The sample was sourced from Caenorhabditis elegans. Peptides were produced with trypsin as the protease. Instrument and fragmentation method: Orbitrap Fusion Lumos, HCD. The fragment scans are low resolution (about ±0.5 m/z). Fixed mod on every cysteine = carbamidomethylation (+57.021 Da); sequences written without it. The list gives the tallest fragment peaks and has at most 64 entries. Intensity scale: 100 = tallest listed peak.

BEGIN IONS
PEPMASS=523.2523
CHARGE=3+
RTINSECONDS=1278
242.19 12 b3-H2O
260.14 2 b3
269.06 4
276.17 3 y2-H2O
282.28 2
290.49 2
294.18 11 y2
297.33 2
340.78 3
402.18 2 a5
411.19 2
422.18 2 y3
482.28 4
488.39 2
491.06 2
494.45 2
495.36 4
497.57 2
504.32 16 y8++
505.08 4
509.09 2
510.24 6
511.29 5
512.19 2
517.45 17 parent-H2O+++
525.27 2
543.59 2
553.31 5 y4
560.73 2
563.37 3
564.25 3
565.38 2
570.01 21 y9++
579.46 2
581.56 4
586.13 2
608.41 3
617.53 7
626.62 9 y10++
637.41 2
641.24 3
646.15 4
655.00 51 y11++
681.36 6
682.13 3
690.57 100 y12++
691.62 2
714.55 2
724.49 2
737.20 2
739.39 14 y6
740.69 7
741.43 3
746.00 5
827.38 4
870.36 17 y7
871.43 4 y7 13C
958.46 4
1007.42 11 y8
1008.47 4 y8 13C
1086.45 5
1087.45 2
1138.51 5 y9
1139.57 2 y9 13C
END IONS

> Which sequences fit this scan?
  STAGIMHMGEMKFK: very high

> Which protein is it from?
Myosin-3 (myo-3, P12844), residues 355 to 368.

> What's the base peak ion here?
The m/z 690.57 peak is y12++, meaning the last 12 residues (AGIMHMGEMKFK), charge 2+.

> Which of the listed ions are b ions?
b3.

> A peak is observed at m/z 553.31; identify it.
The peak at m/z 553.31 belongs to y4, i.e. the last 4 residues (MKFK), charge 1+.